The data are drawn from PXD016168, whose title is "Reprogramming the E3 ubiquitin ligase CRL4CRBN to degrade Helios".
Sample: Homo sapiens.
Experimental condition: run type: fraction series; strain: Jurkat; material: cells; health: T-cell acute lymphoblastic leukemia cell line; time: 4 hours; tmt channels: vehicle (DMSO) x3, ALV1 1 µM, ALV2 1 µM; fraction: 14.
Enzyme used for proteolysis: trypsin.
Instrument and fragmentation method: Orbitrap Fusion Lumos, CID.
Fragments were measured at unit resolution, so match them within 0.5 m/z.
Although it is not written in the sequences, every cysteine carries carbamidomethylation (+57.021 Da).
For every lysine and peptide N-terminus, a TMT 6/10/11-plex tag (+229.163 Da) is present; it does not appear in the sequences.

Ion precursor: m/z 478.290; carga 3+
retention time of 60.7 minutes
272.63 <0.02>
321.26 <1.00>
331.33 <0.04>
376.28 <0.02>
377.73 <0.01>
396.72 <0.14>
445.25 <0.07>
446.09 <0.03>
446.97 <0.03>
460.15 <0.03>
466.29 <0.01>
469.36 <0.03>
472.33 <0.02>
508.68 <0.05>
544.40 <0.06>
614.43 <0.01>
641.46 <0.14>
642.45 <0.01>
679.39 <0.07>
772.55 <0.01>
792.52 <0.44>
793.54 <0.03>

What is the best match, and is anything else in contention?
TGGAYIPPAK [secure, 99%]

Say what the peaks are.
ion	m/z
y3++	272.63
y4++	321.26
y1	376.28
b6++	396.72
b3	445.25
b3 isotope	446.09
precursor-H2O+++	472.33
y3	544.40
y4	641.46
y4 isotope	642.45
b5	679.39
b6	792.52
b6 isotope	793.54

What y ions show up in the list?
y1, y3 and y4.